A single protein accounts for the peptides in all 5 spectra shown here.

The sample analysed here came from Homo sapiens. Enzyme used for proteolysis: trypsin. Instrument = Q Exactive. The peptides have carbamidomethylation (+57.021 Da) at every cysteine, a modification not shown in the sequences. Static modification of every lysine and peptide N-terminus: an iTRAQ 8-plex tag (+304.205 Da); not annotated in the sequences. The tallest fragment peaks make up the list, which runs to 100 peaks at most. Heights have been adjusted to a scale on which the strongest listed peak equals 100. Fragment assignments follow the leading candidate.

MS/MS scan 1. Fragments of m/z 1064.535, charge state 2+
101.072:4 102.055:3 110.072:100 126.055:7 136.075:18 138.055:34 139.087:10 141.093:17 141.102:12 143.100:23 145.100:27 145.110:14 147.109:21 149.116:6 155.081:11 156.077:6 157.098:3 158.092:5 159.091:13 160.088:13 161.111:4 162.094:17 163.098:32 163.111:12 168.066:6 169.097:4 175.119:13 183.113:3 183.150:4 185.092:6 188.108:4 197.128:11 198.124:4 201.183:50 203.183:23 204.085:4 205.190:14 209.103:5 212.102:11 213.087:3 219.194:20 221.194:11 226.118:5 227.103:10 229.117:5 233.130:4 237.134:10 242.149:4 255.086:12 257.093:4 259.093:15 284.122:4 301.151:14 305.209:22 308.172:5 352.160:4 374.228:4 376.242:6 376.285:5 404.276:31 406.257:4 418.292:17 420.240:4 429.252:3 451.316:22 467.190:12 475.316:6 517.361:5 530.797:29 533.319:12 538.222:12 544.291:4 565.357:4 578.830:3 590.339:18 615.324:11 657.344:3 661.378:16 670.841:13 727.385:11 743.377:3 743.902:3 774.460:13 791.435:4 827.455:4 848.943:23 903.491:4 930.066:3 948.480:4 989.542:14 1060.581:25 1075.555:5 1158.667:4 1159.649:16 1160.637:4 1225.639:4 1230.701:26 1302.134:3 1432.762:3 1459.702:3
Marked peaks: y3 +PNA (301.151) | b1 +V (404.276) | b2 +A (475.316) | b3 +D (590.339) | b4 +A (661.378) | b5 +L (774.460) | b7 +TN (989.542) | b8 +A (1060.581) | b9 +V (1159.649) | b10 +A (1230.701) | b13^2+ +HVD (791.435) | b14^2+ +D (848.943) | y3-17 (284.122) | a1 (376.285) | int. AVA (242.149) | int. VAH (308.172) | int. HVD (352.160) | Imm-H (110.072) | whole tag (305.209)
Proposed peptides:
1. VADALTNAVAHVDDMPNA, probability 0.99

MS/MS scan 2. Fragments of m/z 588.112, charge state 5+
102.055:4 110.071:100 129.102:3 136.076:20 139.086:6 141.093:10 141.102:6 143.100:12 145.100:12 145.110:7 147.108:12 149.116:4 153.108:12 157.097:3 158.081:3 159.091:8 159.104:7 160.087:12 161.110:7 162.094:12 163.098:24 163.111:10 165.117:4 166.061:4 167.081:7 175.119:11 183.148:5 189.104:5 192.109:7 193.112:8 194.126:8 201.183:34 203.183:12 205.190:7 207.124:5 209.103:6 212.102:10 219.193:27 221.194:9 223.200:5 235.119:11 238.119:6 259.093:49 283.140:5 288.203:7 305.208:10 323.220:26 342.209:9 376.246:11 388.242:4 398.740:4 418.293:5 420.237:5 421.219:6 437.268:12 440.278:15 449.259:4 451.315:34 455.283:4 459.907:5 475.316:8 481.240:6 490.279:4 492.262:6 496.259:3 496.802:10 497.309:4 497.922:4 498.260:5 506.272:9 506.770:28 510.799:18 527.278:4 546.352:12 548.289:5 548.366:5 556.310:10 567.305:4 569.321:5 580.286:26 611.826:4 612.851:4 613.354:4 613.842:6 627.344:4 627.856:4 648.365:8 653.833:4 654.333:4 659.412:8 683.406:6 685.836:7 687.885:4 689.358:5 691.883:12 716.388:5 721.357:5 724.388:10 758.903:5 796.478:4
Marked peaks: y1 +K (451.315) | y3 +AH (659.412) | y4 +H (796.478) | y4^2+ (398.740) | y5^2+ +L (455.283) | y7^2+ +SD (556.310) | y8^2+ +L (612.851) | y9^2+ +A (648.365) | y10^2+ +S (691.883) | b1 +A (376.246) | b2 +V (475.316) | b3 +A (546.352) | b4 +H (683.406) | b4^2+ (342.209) | b6^2+ +VD (449.259) | b7^2+ +D (506.770) | b8^2+ +M[Oxidation] (580.286) | b10^2+ +PN (685.836) | b11^2+ +A (721.357) | int. PNA (283.140) | Imm-H (110.071) | y8^2+ M+1 (613.354)
Proposed peptides:
1. AVAHVDDM[Oxidation]PNALSALSDLHAHK, probability 0.95

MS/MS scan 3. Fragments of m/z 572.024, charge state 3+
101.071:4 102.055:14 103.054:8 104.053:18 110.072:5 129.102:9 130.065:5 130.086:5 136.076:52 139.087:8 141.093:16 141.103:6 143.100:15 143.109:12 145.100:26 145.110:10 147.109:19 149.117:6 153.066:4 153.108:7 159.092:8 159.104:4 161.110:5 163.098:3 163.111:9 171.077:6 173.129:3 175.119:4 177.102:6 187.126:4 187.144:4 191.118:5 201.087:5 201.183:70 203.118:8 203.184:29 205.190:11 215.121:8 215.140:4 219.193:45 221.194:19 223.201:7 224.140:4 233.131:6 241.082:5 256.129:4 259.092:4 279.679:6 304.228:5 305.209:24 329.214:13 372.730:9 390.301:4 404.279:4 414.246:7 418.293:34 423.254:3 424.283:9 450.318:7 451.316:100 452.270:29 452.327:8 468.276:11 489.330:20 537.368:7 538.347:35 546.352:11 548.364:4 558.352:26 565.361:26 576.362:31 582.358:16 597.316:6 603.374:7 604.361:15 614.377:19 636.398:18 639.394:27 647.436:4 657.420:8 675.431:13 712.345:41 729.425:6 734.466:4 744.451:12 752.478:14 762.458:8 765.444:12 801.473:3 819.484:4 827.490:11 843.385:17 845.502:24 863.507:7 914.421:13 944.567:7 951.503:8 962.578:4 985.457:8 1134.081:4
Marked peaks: y1 +K (451.316) | y2 +S (538.347) | y3 +T (639.394) | y4 +L (752.478) | b1 +L (418.293) | b2 +A (489.330) | b3 +S (576.362) | b4 +V (675.431) | b5 +S (762.458) | b6 +T (863.507) | b7 +V (962.578) | y4-18 (734.466) | y9-18^2+ (604.361) | b3-18 (558.352) | b4-18 (657.420) | b5-18 (744.451) | b6-18 (845.502) | b7-18 (944.567) | a1 (390.301) | a3 (548.364) | a4 (647.436) | whole tag (305.209)
Proposed peptides:
1. LASVSTVLTSK, probability 0.99

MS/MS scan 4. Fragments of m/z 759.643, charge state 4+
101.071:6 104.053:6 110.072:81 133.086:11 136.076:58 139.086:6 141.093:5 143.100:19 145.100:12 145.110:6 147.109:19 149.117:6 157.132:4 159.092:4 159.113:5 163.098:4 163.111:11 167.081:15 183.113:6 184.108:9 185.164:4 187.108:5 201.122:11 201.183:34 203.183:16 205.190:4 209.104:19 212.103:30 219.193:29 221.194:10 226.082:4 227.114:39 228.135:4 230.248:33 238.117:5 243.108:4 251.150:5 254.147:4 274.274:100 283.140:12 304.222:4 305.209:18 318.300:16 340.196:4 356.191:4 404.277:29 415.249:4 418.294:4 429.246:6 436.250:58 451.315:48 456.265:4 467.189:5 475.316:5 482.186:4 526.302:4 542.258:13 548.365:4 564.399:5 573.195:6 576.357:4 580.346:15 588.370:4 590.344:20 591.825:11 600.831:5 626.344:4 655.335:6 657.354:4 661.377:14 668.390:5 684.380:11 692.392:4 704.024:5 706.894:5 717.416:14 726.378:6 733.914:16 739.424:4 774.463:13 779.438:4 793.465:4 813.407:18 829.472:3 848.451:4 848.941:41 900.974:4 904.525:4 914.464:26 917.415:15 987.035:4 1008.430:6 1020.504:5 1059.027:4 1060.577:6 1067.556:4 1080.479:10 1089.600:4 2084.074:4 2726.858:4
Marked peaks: y2 +HA (227.114) | y3 +L (340.196) | y5 +SD (542.258) | y6 +L (655.335) | y7 +A (726.378) | y8 +S (813.407) | b1 +V (404.277) | b2 +A (475.316) | b3 +D (590.344) | b4 +A (661.377) | b5 +L (774.463) | b8 +TNA (1060.577) | b11^2+ +VAH (684.380) | b12^2+ +V (733.914) | b14^2+ +DD (848.941) | b15^2+ +M (914.464) | y2-18 (209.104) | int. PNA (283.140) | int. NAVA (356.191) | int. HVDD (467.189) | Imm-M (104.053) | Imm-H (110.072) | whole tag (305.209)
Proposed peptides:
1. VADALTNAVAHVDDMPNALSALSDLHA, probability 0.99

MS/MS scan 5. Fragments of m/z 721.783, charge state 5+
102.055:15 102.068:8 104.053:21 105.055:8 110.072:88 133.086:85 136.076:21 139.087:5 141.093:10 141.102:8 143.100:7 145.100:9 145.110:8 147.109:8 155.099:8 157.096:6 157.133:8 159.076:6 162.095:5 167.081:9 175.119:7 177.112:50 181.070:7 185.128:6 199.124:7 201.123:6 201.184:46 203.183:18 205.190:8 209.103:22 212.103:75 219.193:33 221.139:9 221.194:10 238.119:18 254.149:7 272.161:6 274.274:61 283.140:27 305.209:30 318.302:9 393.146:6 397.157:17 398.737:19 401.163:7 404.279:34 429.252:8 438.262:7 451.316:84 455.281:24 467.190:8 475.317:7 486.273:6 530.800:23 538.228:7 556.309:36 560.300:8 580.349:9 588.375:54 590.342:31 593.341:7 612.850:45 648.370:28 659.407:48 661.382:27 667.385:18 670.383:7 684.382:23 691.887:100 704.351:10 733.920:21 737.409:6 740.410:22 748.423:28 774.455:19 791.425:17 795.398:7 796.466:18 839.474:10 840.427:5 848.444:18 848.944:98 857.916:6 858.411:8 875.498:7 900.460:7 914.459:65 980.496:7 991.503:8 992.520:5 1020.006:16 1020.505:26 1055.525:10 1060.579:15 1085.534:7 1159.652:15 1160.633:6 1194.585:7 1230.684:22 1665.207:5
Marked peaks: y1 +K (451.316) | y2 +H (588.375) | y3 +A (659.407) | y4 +H (796.466) | y4^2+ (398.737) | y5^2+ +L (455.281) | y7^2+ +SD (556.309) | y8^2+ +L (612.850) | y9^2+ +A (648.370) | y10^2+ +S (691.887) | y11^2+ +L (748.423) | y14^3+ +PNA (593.341) | b1 +V (404.279) | b2 +A (475.317) | b3 +D (590.342) | b4 +A (661.382) | b5 +L (774.455) | b6 +T (875.498) | b8 +NA (1060.579) | b9 +V (1159.652) | b10 +A (1230.684) | b11^2+ +H (684.382) | b12^2+ +V (733.920) | b13^2+ +D (791.425) | b14^2+ +D (848.944) | b15^2+ +M (914.459) | b17^2+ +PN (1020.006) | b18^2+ +A (1055.525) | b14-17^2+ (840.427) | int. AL-28 (157.133) | int. SA (159.076) | int. AL (185.128) | int. LS (201.123) | int. AH (209.103) | int. PN (212.103) | int. ALS-18 (254.149) | int. ALS (272.161) | int. PNA (283.140) | int. HVDD (467.190) | Imm-M (104.053) | Imm-H (110.072) | whole tag (305.209) | b17^2+ M+1 (1020.505)
Proposed peptides:
1. VADALTNAVAHVDDMPNALSALSDLHAHK, probability 0.99

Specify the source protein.
Hemoglobin subunit alpha (HBA1, P69905).

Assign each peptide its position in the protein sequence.
VADALTNAVAHVDDMPNA (63-80), VADALTNAVAHVDDMPNALSALSDLHA (63-89), VADALTNAVAHVDDMPNALSALSDLHAHK (63-91), AVAHVDDMPNALSALSDLHAHK (70-91), LASVSTVLTSK (130-140).

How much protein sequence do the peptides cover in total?
Out of 142 residues, 40; that is 28%.